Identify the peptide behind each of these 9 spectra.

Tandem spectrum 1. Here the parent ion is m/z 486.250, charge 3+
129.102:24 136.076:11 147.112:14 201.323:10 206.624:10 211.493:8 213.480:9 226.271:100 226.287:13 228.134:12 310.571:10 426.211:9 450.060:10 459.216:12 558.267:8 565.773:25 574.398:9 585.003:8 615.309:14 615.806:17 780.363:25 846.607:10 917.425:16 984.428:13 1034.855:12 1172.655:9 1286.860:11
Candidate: GAVVAAAHHADFYK, very likely, 90%
Fragment ions:
129.102 24 y1-H2O
136.076 11 imm. Y
147.112 14 y1
201.323 10 none
206.624 10 none
211.493 8 none
213.480 9 none
226.271 100 none
226.287 13 none
228.134 12 b3
310.571 10 none
426.211 9 none
450.060 10 none
459.216 12 y7^2+
558.267 8 none
565.773 25 y10^2+
574.398 9 none
585.003 8 none
615.309 14 y11^2+
615.806 17 y11^2+ isotope
780.363 25 y6
846.607 10 none
917.425 16 y7
984.428 13 none
1034.855 12 none
1172.655 9 none
1286.860 11 none

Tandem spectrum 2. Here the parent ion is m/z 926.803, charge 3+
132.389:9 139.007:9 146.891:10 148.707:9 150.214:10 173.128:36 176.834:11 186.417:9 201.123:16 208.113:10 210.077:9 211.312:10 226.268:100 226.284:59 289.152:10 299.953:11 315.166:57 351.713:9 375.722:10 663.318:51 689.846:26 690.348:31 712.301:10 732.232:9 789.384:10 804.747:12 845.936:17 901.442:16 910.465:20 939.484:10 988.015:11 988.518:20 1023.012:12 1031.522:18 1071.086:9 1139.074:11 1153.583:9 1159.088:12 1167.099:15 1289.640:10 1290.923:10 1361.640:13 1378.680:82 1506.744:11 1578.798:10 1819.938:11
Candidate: SINMGTLSGVQLAQPQTNFKPYGGNR, very likely, 90%
Fragment ions:
132.389 9 none
139.007 9 none
146.891 10 none
148.707 9 none
150.214 10 none
173.128 36 a2
176.834 11 none
186.417 9 none
201.123 16 b2
208.113 10 none
210.077 9 none
211.312 10 none
226.268 100 none
226.284 59 none
289.152 10 none
299.953 11 none
315.166 57 b3
351.713 9 none
375.722 10 none
663.318 51 y6
689.846 26 y12^2+
690.348 31 y12^2+ isotope
712.301 10 none
732.232 9 none
789.384 10 y14^2+
804.747 12 none
845.936 17 y15^2+
901.442 16 y16-NH3^2+
910.465 20 none
939.484 10 none
988.015 11 y18^2+
988.518 20 y18^2+ isotope
1023.012 12 y19-NH3^2+
1031.522 18 y19^2+
1071.086 9 none
1139.074 11 none
1153.583 9 y10
1159.088 12 none
1167.099 15 y22^2+
1289.640 10 y24^2+
1290.923 10 none
1361.640 13 y12-NH3
1378.680 82 y12
1506.744 11 y13
1578.798 10 none
1819.938 11 none

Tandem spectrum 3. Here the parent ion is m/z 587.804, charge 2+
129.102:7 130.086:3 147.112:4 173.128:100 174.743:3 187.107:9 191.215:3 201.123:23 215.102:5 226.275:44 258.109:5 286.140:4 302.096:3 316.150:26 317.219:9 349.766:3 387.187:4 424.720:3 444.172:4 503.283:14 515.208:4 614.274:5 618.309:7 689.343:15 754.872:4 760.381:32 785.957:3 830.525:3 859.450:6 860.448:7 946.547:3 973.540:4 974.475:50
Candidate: TVDVAADGEAVK, near certain, 99%
Fragment ions:
129.102 7 y1-H2O
130.086 3 y1-NH3
147.112 4 y1
173.128 100 a2
174.743 3 none
187.107 9 int. VD-CO
191.215 3 none
201.123 23 b2
215.102 5 int. VD
226.275 44 none
258.109 5 int. AAD
286.140 4 int. DVA
302.096 3 int. DGE
316.150 26 b3
317.219 9 y3
349.766 3 none
387.187 4 none
424.720 3 none
444.172 4 none
503.283 14 y5
515.208 4 none
614.274 5 none
618.309 7 y6
689.343 15 y7
754.872 4 none
760.381 32 y8
785.957 3 none
830.525 3 none
859.450 6 y9
860.448 7 none
946.547 3 none
973.540 4 none
974.475 50 y10

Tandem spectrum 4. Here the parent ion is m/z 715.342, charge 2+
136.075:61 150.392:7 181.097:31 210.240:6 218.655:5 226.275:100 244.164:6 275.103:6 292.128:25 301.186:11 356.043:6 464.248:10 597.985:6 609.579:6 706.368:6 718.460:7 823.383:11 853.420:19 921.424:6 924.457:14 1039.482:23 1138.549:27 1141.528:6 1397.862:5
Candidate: YQVDAGGGAFYGPK, near certain, 99%
Fragment ions:
136.075 61 imm. Y
150.392 7 none
181.097 31 none
210.240 6 none
218.655 5 none
226.275 100 none
244.164 6 y2
275.103 6 b2-NH3
292.128 25 b2
301.186 11 y3
356.043 6 none
464.248 10 y4
597.985 6 none
609.579 6 none
706.368 6 none
718.460 7 none
823.383 11 none
853.420 19 y9
921.424 6 none
924.457 14 y10
1039.482 23 y11
1138.549 27 y12
1141.528 6 none
1397.862 5 none

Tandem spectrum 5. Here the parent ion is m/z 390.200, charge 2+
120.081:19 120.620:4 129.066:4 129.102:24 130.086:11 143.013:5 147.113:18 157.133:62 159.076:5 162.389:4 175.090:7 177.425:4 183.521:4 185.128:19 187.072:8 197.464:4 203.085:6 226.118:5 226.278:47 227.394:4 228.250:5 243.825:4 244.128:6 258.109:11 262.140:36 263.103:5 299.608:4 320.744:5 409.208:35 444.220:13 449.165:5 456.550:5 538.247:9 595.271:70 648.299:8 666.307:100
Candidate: LAGEFDK, near certain, 99%
Fragment ions:
120.081 19 imm. F
120.620 4 none
129.066 4 int. AG
129.102 24 y1-H2O
130.086 11 y1-NH3
143.013 5 none
147.113 18 y1
157.133 62 a2
159.076 5 int. GE-CO
162.389 4 none
175.090 7 none
177.425 4 none
183.521 4 none
185.128 19 b2
187.072 8 int. GE
197.464 4 none
203.085 6 none
226.118 5 none
226.278 47 none
227.394 4 none
228.250 5 none
243.825 4 none
244.128 6 y2-H2O
258.109 11 int. AGE
262.140 36 y2
263.103 5 int. FD
299.608 4 none
320.744 5 none
409.208 35 y3
444.220 13 none
449.165 5 int. GEFD
456.550 5 none
538.247 9 y4
595.271 70 y5
648.299 8 y6-H2O
666.307 100 y6

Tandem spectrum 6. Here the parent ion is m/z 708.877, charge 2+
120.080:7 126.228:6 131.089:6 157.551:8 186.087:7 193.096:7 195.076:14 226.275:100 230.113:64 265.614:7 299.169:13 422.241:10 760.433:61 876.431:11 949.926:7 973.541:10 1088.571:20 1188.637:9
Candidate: TQVDGGVPGALAGFK, very likely, 90%
Fragment ions:
120.080 7 imm. F
126.228 6 none
131.089 6 none
157.551 8 none
186.087 7 none
193.096 7 none
195.076 14 none
226.275 100 none
230.113 64 b2
265.614 7 none
299.169 13 none
422.241 10 y4
760.433 61 y8
876.431 11 none
949.926 7 none
973.541 10 y11
1088.571 20 y12
1188.637 9 none

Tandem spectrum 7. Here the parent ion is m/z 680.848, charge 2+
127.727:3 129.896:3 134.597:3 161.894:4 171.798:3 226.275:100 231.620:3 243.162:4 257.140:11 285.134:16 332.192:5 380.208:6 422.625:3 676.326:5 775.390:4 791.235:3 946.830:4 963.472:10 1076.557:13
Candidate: HFLSTVTDQQGK, very likely, 90%
Fragment ions:
127.727 3 none
129.896 3 none
134.597 3 none
161.894 4 none
171.798 3 none
226.275 100 none
231.620 3 none
243.162 4 none
257.140 11 a2
285.134 16 b2
332.192 5 y3
380.208 6 b3-H2O
422.625 3 none
676.326 5 y6
775.390 4 y7
791.235 3 none
946.830 4 none
963.472 10 y9
1076.557 13 y10

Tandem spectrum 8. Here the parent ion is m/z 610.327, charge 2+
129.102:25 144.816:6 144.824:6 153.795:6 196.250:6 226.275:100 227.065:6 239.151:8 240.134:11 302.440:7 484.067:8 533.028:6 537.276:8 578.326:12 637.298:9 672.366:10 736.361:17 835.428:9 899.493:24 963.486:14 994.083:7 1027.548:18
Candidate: KQQVVDM(+15.99)VTR, very likely, 90%
Fragment ions:
129.102 25 none
144.816 6 none
144.824 6 none
153.795 6 none
196.250 6 none
226.275 100 none
227.065 6 none
239.151 8 b2-H2O
240.134 11 b2-NH3
302.440 7 none
484.067 8 none
533.028 6 none
537.276 8 y9-H2O^2+
578.326 12 precursor-CH4SO^2+
637.298 9 y5
672.366 10 y6-CH4SO
736.361 17 y6
835.428 9 y7
899.493 24 y8-CH4SO
963.486 14 y8
994.083 7 none
1027.548 18 y9-CH4SO

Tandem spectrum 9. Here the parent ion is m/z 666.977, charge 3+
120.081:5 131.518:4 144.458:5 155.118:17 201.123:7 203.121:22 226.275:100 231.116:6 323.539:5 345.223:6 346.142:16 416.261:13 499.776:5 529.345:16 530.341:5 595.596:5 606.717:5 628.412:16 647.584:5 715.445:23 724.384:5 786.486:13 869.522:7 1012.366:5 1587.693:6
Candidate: VMDITDEDM(+15.99)M(+15.99)ASVIAGIR, very likely, 90%
Fragment ions:
120.081 5 none
131.518 4 none
144.458 5 none
155.118 17 none
201.123 7 none
203.121 22 a2
226.275 100 none
231.116 6 b2
323.539 5 none
345.223 6 y3
346.142 16 b3
416.261 13 y4
499.776 5 none
529.345 16 y5
530.341 5 none
595.596 5 none
606.717 5 none
628.412 16 y6
647.584 5 none
715.445 23 y7
724.384 5 none
786.486 13 y8
869.522 7 y9-CH4SO
1012.366 5 none
1587.693 6 none

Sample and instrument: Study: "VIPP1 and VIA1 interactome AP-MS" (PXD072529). Organisms in this study: Synechocystis sp. PCC 6803 and Chlamydomonas reinhardtii. Recorded for this sample: extract: co-immunoprecipitation eluate, in-gel trypsin digest. Digest: trypsin. Fragmentation by HCD.